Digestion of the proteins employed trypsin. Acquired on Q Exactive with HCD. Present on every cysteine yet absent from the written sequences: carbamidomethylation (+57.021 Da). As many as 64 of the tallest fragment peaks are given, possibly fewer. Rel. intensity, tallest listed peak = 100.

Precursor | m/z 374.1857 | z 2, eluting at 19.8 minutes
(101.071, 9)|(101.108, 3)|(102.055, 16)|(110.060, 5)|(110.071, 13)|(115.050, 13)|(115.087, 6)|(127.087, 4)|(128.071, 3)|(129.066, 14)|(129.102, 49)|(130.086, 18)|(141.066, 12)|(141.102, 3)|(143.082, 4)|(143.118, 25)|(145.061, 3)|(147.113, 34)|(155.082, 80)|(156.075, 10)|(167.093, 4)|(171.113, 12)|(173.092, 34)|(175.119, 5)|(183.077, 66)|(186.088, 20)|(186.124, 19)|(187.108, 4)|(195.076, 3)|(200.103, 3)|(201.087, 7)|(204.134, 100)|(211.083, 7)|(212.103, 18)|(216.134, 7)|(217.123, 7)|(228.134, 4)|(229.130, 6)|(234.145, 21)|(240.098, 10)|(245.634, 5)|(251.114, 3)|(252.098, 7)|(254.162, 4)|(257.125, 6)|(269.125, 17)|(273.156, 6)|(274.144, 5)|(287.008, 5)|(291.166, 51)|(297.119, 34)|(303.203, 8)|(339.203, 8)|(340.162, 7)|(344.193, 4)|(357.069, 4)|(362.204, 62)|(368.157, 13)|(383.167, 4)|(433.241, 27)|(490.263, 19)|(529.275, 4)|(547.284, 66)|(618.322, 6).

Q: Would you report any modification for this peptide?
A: Negative.

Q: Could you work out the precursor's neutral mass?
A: The m/z less the proton mass (1.00728), all multiplied by 2, is 746.357 Da.

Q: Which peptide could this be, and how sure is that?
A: EAGGAAGSK, 99%

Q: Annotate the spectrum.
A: 147.113: y1 | 234.145: y2 | 291.166: y3 | 362.204: y4 | 433.241: y5 | 217.123: y5++ | 490.263: y6 | 245.634: y6++ | 547.284: y7 | 274.144: y7++ | 618.322: y8 | 201.087: b2 | 129.102: y1-H2O | 130.086: y1-NH3 | 216.134: y2-H2O | 273.156: y3-H2O | 344.193: y4-H2O | 529.275: y7-H2O | 183.077: b2-H2O | 240.098: b3-H2O | 297.119: b4-H2O | 368.157: b5-H2O | 102.055: a1 | 173.092: a2 | 101.071: int(AG-CO) | 115.050: int(GG) | 115.087: int(AA-CO) | 129.066: int(AG) | 143.082: int(AA) | 145.061: int(GS) | 186.088: int(AGG) | 200.103: int(GAA) | 257.125: int(AGGA) | 101.108: K immonium

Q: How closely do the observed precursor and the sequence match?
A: theoretical_mz=374.1852; error=+1.3 ppm.

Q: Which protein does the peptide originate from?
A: Dermokine (DMKN, Q6E0U4), residues 58 to 66.

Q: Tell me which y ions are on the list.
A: y1, y2, y3, y4, y5, y6, y7 and y8.